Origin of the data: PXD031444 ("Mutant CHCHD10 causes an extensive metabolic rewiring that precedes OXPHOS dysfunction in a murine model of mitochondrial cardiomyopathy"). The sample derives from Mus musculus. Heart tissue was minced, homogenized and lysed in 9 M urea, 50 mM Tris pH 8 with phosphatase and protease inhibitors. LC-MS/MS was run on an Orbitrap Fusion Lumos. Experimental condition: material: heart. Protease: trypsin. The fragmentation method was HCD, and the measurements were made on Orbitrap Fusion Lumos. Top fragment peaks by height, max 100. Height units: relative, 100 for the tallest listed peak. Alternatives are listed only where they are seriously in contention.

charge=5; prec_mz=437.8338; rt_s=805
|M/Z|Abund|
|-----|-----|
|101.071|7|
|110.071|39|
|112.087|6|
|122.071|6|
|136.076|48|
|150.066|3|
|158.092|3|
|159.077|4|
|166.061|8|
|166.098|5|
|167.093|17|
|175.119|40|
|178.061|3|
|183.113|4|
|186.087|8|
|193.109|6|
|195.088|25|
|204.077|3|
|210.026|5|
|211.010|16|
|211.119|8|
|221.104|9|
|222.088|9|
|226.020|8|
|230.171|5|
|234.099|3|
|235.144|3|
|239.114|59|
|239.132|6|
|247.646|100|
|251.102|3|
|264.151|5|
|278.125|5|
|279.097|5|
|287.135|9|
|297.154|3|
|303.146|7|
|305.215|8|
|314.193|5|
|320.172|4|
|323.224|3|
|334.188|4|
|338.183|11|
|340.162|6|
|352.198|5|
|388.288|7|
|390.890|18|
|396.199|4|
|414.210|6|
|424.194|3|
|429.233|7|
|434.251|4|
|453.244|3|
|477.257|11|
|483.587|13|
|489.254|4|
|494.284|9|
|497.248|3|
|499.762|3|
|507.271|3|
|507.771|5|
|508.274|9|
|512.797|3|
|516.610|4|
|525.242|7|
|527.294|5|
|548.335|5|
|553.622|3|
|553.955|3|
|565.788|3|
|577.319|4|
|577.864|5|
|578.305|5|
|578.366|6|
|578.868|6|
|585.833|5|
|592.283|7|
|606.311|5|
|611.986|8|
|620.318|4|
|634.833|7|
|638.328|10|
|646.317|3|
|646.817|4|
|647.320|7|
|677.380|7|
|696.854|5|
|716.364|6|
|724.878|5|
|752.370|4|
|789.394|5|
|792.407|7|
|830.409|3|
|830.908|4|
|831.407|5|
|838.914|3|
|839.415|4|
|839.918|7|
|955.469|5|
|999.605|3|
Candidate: ITHTGQVYDEK[TMTpro]DYRR
Reliability: 0.99
Mods: a TMTpro tag on K11
Calculated monoisotopic mass: 2184.1248 Da
Error: +3.6 ppm
Ion assignments: [(101.071, "imm(Q)"), (110.071, "imm(H)"), (112.087, "imm(R-NH3)"), (136.076, "imm(Y)"), (158.092, "y1-NH3"), (159.077, "internal-TG"), (175.119, "y1"), (186.087, "internal-GQ"), (211.119, "internal-TH-CO"), (221.104, "internal-TH-H2O"), (239.114, "internal-TH"), (239.132, "y3-NH3^2"), (247.646, "y3^2"), (251.102, "internal-YD-CO"), (279.097, "internal-YD"), (287.135, "internal-TGQ"), (305.215, "whole tag"), (314.193, "y2-NH3"), (320.172, "internal-YR"), (334.188, "b3-H2O"), (340.162, "internal-THT"), (352.198, "b3"), (390.890, "y6^3"), (424.194, "internal-HTGQ"), (429.233, "y7^3"), (453.244, "b4"), (477.257, "y3-NH3"), (483.587, "y8^3"), (494.284, "y3"), (512.797, "y5-NH3^2"), (516.610, "y9^3"), (548.335, "internal-K[TMTpro]D"), (577.319, "y6-NH3^2"), (578.305, "y11^3"), (585.833, "y6^2"), (592.283, "y4-NH3"), (611.986, "y12^3"), (620.318, "b6-H2O"), (634.833, "y7-NH3^2"), (638.328, "b6"), (677.380, "internal-DEK[TMTpro]"), (716.364, "y8-NH3^2"), (724.878, "y8^2"), (792.407, "internal-DEK[TMTpro]D")]